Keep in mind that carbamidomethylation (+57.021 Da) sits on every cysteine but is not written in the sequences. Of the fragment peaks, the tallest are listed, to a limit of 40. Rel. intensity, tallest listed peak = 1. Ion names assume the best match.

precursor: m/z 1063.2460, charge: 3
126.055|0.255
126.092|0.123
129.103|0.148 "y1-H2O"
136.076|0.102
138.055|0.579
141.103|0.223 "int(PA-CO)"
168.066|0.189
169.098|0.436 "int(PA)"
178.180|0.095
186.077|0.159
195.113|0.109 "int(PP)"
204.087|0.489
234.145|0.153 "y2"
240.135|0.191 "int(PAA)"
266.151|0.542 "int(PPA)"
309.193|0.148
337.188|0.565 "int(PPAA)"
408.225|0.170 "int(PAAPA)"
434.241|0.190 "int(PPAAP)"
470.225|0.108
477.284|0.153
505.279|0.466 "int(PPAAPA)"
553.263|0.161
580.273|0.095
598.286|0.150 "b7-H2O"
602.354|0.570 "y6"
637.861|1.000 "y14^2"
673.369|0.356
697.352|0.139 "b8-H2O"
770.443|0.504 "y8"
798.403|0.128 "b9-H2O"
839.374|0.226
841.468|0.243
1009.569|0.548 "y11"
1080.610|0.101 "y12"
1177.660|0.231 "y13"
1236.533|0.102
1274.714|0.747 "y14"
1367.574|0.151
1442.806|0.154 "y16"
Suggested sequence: EAASGVTVTVTGPPAAPAPAPAPPAPAAPAPGTLSK
Match probability: 90%
Alternative assignments: none
Mods: none
Formula: C143H231N37O45
Monoisotopic mass: 3186.6925 Da
Mass error: +7.4 ppm
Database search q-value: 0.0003
Protein: Voltage-dependent calcium channel gamma-8 subunit (Cacng8, Q8VHW2)
Protein's organism: Mus musculus
Order not shown by the fragments: E1-A20, P21-A22, P26-A28, P29-A30, P31-L34, S35-K36

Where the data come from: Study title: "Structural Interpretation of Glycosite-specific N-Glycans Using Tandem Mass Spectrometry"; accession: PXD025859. The sample: organism: Mus musculus; material: brain; treatment: sialidase. The protein sample was treated with trypsin for digestion. Tandem mass spectra were obtained on Orbitrap Fusion Lumos by means of HCD fragmentation.